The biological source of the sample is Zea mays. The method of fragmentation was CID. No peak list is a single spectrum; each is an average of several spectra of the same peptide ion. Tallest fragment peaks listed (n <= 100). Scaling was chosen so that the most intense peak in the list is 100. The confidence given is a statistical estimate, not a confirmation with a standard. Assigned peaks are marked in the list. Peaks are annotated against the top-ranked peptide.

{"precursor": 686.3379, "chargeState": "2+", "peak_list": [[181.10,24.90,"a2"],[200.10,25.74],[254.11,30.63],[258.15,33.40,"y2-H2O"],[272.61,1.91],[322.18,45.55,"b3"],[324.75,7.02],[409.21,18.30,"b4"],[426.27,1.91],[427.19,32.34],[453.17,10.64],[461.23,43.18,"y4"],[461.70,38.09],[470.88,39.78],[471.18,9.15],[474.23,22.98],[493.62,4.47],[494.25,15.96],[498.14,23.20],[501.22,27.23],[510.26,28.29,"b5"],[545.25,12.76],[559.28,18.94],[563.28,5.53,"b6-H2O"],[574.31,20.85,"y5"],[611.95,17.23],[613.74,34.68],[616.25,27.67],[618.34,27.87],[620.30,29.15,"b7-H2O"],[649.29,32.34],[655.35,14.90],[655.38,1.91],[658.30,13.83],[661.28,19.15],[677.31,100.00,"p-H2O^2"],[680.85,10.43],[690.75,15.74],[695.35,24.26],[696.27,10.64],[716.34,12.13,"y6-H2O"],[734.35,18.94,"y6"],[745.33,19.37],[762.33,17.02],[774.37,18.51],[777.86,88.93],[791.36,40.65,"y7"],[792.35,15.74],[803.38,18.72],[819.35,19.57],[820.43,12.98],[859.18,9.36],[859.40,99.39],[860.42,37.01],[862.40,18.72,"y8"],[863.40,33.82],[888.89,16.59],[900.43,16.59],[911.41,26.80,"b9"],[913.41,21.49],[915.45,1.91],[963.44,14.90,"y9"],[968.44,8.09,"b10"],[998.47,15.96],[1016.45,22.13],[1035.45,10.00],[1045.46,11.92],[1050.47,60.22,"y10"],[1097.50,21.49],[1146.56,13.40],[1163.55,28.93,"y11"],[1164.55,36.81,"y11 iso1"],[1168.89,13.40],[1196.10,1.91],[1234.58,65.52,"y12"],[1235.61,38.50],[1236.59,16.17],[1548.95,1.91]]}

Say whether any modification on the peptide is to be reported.
Yes. Modification list: carbamidomethylation on C8.

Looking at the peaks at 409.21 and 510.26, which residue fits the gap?
Peak-to-peak difference 101.05; matches threonine (T), residue mass 101.05.

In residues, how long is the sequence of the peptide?
Its length is 13 residues.

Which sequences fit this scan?
1. HALSTAGC(cam)IGQEK: 99%

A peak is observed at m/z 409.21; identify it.
m/z 409.21 represents b4, namely the first 4 residues (HALS), charge 1+.

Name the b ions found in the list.
b3, b4, b5, b9 and b10.

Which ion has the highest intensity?
For m/z 677.31, the assignment is p-H2O^2: the whole peptide after loss of water.

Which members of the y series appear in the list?
y4, y5, y6, y7, y8, y9, y10, y11 and y12.